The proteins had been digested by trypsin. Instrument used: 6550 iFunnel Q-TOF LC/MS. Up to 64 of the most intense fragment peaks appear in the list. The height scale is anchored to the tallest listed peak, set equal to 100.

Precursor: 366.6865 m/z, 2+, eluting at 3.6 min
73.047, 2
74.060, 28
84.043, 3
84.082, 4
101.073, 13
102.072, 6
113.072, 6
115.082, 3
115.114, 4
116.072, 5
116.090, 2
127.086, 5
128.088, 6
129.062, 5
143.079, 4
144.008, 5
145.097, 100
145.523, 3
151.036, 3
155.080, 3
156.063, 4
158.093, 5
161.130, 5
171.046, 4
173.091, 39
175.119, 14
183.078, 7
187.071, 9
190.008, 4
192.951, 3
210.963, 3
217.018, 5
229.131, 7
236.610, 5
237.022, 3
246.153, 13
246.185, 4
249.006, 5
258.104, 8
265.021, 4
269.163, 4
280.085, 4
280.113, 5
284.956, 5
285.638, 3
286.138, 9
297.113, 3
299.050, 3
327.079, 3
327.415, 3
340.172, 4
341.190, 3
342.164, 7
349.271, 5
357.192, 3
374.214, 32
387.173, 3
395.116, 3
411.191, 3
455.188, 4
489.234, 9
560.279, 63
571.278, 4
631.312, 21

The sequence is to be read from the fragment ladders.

The 2+ precursor ion, m/z 366.6865, has neutral mass 731.358 Da.

y fragments, read from the C-terminus, starting with one water and one proton (19.018):
y1 175.119: +156.101 = R
y2 246.153: +71.034 = A
y3 374.214: +128.061 = Q
y4 489.234: +115.020 = D
y5 560.279: +71.045 = A
y6 631.312: +71.033 = A
Subtract the last y ion from the whole peptide (MH+): 101.05 = T

The match is the peptide TAADQAR. Its calculated mass is 731.356 Da.

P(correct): 99%
Ion assignments: a2+ (145.097) | y5+ (560.279) | b2+ (173.091) | y3+ (374.214) | a1+ (74.060) | y6+ (631.312) | y1+ (175.119) | y2+ (246.153) | int(AD) (187.071) | y4+ (489.234) | y2-NH3+ (229.131) | y4-NH3++ (236.610) | y1-NH3+ (158.093) | imm. Q-NH3 (84.043) | y3-NH3+ (357.192) | b2-H2O+ (155.080)